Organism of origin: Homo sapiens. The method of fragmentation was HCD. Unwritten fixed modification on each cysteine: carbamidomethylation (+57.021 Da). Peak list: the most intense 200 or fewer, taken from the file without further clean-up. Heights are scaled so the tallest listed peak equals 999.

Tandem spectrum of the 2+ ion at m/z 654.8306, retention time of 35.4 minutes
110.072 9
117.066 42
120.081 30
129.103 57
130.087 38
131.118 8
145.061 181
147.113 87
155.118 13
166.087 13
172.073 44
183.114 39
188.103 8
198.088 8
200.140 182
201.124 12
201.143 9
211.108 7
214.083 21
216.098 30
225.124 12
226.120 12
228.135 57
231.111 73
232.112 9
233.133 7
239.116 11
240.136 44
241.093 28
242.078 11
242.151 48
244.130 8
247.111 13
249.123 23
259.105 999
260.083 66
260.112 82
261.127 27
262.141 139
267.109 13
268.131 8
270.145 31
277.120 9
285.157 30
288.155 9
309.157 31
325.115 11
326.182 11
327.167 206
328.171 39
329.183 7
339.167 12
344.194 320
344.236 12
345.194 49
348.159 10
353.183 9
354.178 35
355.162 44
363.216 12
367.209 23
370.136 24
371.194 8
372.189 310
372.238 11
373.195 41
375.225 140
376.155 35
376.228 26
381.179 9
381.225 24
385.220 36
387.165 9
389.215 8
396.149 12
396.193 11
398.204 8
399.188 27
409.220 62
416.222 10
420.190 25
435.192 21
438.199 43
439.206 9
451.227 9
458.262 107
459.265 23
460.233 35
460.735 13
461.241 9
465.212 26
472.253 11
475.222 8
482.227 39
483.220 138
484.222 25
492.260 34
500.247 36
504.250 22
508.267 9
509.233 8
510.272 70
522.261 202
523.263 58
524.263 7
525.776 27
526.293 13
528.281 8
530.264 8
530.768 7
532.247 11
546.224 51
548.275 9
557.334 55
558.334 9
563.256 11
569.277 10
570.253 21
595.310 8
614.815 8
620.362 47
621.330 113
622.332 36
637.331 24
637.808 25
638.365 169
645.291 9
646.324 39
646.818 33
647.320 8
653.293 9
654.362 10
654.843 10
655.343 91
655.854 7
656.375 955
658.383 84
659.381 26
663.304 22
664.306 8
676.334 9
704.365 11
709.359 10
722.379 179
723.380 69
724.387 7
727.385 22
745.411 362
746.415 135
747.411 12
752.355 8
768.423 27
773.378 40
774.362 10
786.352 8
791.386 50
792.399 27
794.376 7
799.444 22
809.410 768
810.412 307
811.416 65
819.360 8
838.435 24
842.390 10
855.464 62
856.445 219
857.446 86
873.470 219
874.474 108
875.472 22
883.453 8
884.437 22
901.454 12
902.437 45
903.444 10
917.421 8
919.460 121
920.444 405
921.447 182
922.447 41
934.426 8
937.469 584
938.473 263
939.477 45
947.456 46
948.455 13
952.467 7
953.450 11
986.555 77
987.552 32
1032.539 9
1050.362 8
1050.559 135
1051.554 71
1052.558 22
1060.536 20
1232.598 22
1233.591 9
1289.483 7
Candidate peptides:
* SGNIQSTVM[Oxidation]LDK [99%]
PTMs: oxidation on M9 | Chemical formula: C53H93N15O21S | Monoisotopic mass: 1307.6391 Da | Mass error: +5.8 ppm | Matched intensity: 69% | Bond coverage: 10 of 11 | Organism: Homo sapiens | Neutral mass: 1307.647 Da
Interpreted peaks: a2 (117.07) | y1-H2O (129.10) | y1-NH3 (130.09) | b2 (145.06) | y1 (147.11) | GN internal (172.07) | TV-H2O internal (183.11) | QS-CO internal (188.10) | QS-H2O internal (198.09) | NI-CO internal (200.14) | TV internal (201.12) | NI-CO internal iso1 (201.14) | QS internal (216.10) | NI internal (228.14) | a3 (231.11) | a3 iso1 (232.11) | M[Oxidation]L-CO internal (233.13) | b3-H2O (241.09) | b3-NH3 (242.08) | IQ internal (242.15) | y2-H2O (244.13) | VM[Oxidation] internal (247.11) | b3 (259.11) | M[Oxidation]L internal (261.13) | y2 (262.14) | STV-H2O internal (270.15) | GNI internal (285.16) | STV internal (288.16) | IQS internal (329.18) | a4 (344.19) | a4 iso1 (345.19) | TVM[Oxidation] internal (348.16) | y6-NH3(2+) (353.18) | b4-H2O (354.18) | b4-NH3 (355.16) | b4 (372.19) | b4 iso1 (373.20) | y3 (375.23) | M[Oxidation]LD internal (376.16) | y3 iso1 (376.23) | STVM[Oxidation] internal (435.19) | y4-CH4SO (458.26) | y4-CH4SO iso1 (459.27) | y8-H2O(2+) (460.23) | y8-H2O(2+) iso1 (460.74) | TVM[Oxidation]L internal (461.24) | a5 (472.25) | VM[Oxidation]LD internal (475.22) | b5-NH3 (483.22) | b5-NH3 iso1 (484.22) | b5 (500.25) | y4-H2O (504.25) | y4 (522.26) | y4 iso1 (523.26) | y4 iso2 (524.26) | y9(2+) (525.78) | y5-CH4SO (557.33) | y5-CH4SO iso1 (558.33) | b6-NH3 (570.25) | y5 (621.33) | y5 iso1 (622.33) | y6-CH4SO (658.38) | y6-CH4SO iso1 (659.38) | y6-H2O (704.37) | y6 (722.38) | y6 iso1 (723.38) | y6 iso2 (724.39) | y7-CH4SO (745.41) | y7-CH4SO iso1 (746.42) | y7 (809.41) | y7 iso1 (810.41) | y7 iso2 (811.42) | y8-CH4SO (873.47) | y8-CH4SO iso1 (874.47) | y8-CH4SO iso2 (875.47) | y8-H2O (919.46) | y8-NH3 (920.44) | y8-NH3 iso1 (921.45) | y8-NH3 iso2 (922.45) | b9 (934.43) | y8 (937.47) | y8 iso1 (938.47) | y8 iso2 (939.48) | y9-CH4SO (986.56) | y9-CH4SO iso1 (987.55) | y9-H2O (1032.54) | y9 (1050.56) | y9 iso1 (1051.55) | y9 iso2 (1052.56)